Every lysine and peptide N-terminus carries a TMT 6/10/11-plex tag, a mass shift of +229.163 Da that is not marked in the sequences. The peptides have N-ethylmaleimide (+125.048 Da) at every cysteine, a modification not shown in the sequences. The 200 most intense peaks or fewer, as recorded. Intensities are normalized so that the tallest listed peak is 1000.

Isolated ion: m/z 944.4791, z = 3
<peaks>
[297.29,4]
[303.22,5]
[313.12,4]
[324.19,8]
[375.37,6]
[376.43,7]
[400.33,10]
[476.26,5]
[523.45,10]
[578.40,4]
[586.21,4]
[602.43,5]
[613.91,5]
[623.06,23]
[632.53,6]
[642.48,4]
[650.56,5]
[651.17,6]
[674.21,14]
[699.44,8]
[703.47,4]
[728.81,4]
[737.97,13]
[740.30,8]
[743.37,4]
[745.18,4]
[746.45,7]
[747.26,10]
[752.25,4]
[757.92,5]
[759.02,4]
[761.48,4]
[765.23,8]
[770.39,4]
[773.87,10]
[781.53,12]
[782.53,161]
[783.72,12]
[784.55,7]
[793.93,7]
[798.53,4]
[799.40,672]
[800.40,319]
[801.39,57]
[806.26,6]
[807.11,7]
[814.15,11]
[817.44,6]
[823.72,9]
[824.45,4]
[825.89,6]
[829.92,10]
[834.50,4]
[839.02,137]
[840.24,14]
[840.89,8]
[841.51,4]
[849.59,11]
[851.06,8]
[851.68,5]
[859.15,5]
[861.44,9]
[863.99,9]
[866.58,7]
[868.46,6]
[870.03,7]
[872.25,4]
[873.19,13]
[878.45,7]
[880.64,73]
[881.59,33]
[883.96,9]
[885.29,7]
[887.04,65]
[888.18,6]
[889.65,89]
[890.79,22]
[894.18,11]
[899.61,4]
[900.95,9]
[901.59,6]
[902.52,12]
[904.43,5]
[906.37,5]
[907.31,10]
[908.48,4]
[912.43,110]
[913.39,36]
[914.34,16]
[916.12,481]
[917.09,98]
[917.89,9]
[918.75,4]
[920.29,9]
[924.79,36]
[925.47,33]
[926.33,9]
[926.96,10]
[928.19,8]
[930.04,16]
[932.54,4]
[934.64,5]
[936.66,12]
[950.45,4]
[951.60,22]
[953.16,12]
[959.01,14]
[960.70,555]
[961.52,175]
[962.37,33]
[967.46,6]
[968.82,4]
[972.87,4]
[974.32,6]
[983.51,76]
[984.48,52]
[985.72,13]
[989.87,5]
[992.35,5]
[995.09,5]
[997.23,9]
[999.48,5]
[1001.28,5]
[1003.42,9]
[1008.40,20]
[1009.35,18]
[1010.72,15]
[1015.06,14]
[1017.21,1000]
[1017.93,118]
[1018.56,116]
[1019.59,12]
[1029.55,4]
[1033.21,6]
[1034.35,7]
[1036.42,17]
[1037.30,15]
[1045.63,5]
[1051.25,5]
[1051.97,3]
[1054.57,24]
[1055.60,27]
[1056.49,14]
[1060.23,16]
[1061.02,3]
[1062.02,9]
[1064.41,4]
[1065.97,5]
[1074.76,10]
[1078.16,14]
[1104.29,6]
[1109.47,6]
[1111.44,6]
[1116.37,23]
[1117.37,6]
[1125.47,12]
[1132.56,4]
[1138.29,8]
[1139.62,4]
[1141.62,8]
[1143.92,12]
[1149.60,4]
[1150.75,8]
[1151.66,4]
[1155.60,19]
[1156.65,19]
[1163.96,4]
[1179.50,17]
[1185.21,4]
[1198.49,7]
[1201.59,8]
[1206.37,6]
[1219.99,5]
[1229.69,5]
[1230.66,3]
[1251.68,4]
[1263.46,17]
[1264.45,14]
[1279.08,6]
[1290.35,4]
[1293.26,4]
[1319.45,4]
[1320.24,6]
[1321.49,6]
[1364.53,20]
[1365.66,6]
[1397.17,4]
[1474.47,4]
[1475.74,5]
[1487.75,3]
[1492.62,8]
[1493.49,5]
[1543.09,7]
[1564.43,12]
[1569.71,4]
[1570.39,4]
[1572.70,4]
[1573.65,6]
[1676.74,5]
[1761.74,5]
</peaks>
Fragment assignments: 799.40 is y7, 912.43 is y8, 983.51 is y9, 1054.57 is y10, 1116.37 is b7, 1364.53 is b9, 782.53 is b11 2+, 839.02 is b12 2+, 889.65 is b13 2+, 924.79 is b14 2+, 960.70 is b15 2+, 1017.21 is b16 2+, 880.64 is b13-H2O 2+, 916.12 is b14-H2O 2+, 951.60 is b15-H2O 2+, 800.40 is y7 M+1, 913.39 is y8 M+1, 984.48 is y9 M+1, 1117.37 is b7 M+1, 1365.66 is b9 M+1
Top candidate: VNCSDNEFTQALTAAIPPESLTR
Est. probability: 90%
Chemical formula: C119[13C]4H196N31[15N]O42S
Mass error: +5.1 ppm
Share of listed intensity explained: 65%
Cleavages seen: 8 of 22
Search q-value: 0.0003

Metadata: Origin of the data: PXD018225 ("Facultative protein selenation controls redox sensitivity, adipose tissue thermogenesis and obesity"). The sample was taken from Mus musculus. Tissue homogenized with TCEP and iodoacetamide or NEM alkylation, LysC/trypsin digestion, C18 SPE; nanoLC C18 180 min gradient, data-dependent MS/MS on Orbitrap (Fusion/Velos), some experiments with TMT SPS-MS3 quantitation. The proteins underwent trypsin digestion. The peptide ions were fragmented by CID; the mass spectrometer was LTQ Orbitrap Velos. Fragment masses are of low resolution, good to about 0.5 m/z.